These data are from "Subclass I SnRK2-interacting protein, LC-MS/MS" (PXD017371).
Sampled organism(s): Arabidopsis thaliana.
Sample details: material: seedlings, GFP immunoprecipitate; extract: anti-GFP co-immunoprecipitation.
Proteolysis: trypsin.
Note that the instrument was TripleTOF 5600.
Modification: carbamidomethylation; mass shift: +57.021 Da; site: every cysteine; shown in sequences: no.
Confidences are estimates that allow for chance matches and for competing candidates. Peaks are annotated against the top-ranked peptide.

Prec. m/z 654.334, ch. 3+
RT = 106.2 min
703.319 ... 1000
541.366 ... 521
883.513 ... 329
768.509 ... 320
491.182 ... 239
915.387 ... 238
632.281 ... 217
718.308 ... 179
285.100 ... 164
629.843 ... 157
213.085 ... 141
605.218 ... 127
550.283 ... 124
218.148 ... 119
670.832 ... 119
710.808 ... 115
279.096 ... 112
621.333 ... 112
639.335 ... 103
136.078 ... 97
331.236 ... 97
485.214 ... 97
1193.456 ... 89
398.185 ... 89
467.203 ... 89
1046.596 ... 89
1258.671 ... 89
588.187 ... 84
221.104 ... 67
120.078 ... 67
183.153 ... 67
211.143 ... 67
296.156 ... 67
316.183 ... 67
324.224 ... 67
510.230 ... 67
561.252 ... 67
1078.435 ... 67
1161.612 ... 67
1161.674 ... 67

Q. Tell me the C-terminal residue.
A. Lysine, written K.

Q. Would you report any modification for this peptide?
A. Yes, this peptide carries oxidation on M2.

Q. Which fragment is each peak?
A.
120.078,F immonium
136.078,Y immonium
211.143,internal LP
213.085,internal PD
218.148,y2
221.104,b2-64
279.096,internal DY
285.100,b2
324.224,internal LPL
331.236,y3
398.185,b3
467.203,b4-18
485.214,b4
541.366,y5
605.218,internal PDYDN
621.333,y11-17^2
629.843,y11^2
632.281,b5
703.319,b6
710.808,b12^2
768.509,y7
883.513,y8
915.387,b8
1046.596,y9
1161.612,y10
1258.671,y11

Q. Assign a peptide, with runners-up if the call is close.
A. HM[Oxidation]LSFAPDYDNLPLIAK
Estimated confidence: confident

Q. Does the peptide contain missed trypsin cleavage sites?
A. None.

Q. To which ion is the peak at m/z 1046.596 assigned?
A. m/z 1046.596 is labelled y9, which refers to the last 9 residues (YDNLPLIAK), charge 1+.

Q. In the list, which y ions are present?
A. y2, y3, y5, y7, y8, y9, y10 and y11.